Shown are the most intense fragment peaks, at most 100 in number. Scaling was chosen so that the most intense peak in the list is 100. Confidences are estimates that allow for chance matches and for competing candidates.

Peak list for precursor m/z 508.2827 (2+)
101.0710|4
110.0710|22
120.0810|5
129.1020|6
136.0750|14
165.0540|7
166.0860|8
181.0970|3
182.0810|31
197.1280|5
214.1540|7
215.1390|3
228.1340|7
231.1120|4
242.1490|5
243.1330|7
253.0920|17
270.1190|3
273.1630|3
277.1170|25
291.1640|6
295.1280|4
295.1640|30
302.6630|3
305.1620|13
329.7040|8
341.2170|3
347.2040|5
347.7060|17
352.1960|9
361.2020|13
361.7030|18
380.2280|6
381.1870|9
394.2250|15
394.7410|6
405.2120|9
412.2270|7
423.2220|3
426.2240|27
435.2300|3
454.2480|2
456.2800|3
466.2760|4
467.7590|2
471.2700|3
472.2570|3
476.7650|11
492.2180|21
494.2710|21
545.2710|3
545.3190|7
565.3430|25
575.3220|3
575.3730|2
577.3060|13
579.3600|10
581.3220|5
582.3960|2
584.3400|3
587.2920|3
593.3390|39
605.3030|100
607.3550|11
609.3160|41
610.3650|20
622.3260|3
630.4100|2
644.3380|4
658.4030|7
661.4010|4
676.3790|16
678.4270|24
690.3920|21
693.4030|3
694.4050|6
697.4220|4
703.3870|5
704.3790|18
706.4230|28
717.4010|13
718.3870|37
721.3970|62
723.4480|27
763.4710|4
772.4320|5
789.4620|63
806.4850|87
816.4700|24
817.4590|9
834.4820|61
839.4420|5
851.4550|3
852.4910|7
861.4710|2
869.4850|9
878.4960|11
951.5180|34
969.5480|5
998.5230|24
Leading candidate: HDKLVQLY (99%)
Modified residues: none
Monoisotopic mass: 1014.5498 Da
Precursor mass error: +1.0 ppm
Intensity explained: 37%
Cleavages seen: 7 of 7
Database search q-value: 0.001
Observed mass: 1014.551 Da
Residues whose order the peaks leave open: none
Fragment assignments: 101.07 [imm. Q] | 110.07 [imm. H] | 136.08 [imm. Y] | 182.08 [y1] | 253.09 [b2] | 295.16 [y2] | 341.22 [int LVQ] | 352.20 [b6-18^2+] | 361.20 [b6^2+] | 381.19 [b3] | 405.21 [y3-18] | 423.22 [y3] | 456.28 [int DKLV] | 466.28 [a4] | 494.27 [b4] | 565.34 [a5] | 593.34 [b5] | 693.40 [a6] | 703.39 [b6-18] | 721.40 [b6] | 763.47 [y6] | 806.49 [a7] | 816.47 [b7-18] | 817.46 [b7-17] | 834.48 [b7] | 861.47 [y7-17] | 878.50 [y7]

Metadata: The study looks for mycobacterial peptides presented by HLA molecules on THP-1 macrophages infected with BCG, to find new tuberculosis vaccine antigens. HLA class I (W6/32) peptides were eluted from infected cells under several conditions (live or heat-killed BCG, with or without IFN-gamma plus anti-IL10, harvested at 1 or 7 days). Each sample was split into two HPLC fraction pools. Conditions of this sample: organism: Homo sapiens infected with Mycobacterium bovis BCG; strain: THP-1; material: macrophage-like cells (PMA-differentiated); treatment: infection with BCG-GFP; extract: HLA class I-bound peptides (W6/32 immunoprecipitation); fraction: pooled odd HPLC fractions. The peptides under study were measured in the absence of a protease digestion step. The instrument used was Orbitrap Fusion Lumos.